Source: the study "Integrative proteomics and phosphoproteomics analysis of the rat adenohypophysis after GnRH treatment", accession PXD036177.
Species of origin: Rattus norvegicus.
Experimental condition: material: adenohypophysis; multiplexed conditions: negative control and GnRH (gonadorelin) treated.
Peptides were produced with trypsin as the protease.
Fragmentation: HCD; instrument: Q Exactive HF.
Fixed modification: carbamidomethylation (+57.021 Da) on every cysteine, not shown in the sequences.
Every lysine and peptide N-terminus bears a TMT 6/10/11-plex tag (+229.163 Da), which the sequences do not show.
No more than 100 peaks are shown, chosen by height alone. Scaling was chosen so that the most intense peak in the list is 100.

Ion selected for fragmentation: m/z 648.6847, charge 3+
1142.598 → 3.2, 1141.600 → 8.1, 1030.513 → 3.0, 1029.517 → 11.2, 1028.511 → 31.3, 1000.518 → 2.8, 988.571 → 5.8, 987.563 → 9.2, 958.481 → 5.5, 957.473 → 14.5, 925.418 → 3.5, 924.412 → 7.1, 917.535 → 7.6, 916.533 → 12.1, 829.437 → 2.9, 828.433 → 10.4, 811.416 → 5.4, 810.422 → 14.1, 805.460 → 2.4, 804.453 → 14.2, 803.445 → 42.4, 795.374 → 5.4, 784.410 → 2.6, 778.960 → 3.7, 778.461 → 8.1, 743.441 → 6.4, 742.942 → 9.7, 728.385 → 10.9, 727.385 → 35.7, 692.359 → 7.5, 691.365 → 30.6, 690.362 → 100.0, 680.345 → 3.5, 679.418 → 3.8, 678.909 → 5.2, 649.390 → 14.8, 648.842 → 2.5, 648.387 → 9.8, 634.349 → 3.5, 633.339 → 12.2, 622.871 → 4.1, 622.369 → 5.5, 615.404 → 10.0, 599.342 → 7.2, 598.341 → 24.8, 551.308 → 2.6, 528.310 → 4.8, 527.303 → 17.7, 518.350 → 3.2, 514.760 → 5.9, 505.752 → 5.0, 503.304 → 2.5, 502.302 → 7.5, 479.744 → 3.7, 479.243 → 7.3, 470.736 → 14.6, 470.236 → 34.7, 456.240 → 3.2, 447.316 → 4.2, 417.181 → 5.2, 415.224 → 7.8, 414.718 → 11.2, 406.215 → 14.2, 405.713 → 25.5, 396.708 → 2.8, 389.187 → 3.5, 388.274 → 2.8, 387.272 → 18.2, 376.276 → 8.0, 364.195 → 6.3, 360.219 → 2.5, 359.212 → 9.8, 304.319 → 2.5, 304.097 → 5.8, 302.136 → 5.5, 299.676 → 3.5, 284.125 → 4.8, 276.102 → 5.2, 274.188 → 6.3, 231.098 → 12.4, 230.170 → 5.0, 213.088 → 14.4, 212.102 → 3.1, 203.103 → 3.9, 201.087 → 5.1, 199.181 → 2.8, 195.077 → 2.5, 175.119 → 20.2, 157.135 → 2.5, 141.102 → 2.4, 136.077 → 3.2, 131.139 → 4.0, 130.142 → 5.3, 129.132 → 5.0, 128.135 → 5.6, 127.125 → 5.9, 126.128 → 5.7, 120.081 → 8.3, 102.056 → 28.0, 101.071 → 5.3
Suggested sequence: EPAAETEALLGMDLVR
Conf.: high, 99%
Calculated mass: 1943.0237 Da; Intensity explained: 66%; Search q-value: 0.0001; Precursor neutral mass: 1943.032 Da
Peak assignments: 102.056 is immonium E, 126.128 is tag reporter, 127.125 is tag reporter, 128.135 is tag reporter, 129.132 is tag reporter, 130.142 is tag reporter, 131.139 is tag reporter, 175.119 is y1, 201.087 is internal-AE, 203.103 is internal-ET-CO, 213.088 is internal-ET-H2O, 230.170 is cleaved tag, 231.098 is internal-ET, 274.188 is y2, 284.125 is internal-AET-H2O, 302.136 is internal-AET, 304.097 is internal-GMD, 359.212 is b1, 360.219 is b1 isotope, 387.272 is y3, 388.274 is y3 isotope, 417.181 is internal-LGMD, 502.302 is y4, 503.304 is y4 isotope, 527.303 is b3, 528.310 is b3 isotope, 598.341 is b4, 599.342 is b4 isotope, 633.339 is y5, 690.362 is y6, 691.365 is y6 isotope, 727.385 is b5, 728.385 is b5 isotope, 784.410 is y15-H2O++, 803.445 is y7, 804.453 is y7 isotope, 805.460 is y7 2nd isotope, 810.422 is b6-H2O, 828.433 is b6, 829.437 is b6 isotope, 916.533 is y8, 917.535 is y8 isotope, 957.473 is b7, 958.481 is b7 isotope, 987.563 is y9, 988.571 is y9 isotope, 1000.518 is a8, 1028.511 is b8, 1029.517 is b8 isotope, 1030.513 is b8 2nd isotope, 1141.600 is b9, 1142.598 is b9 isotope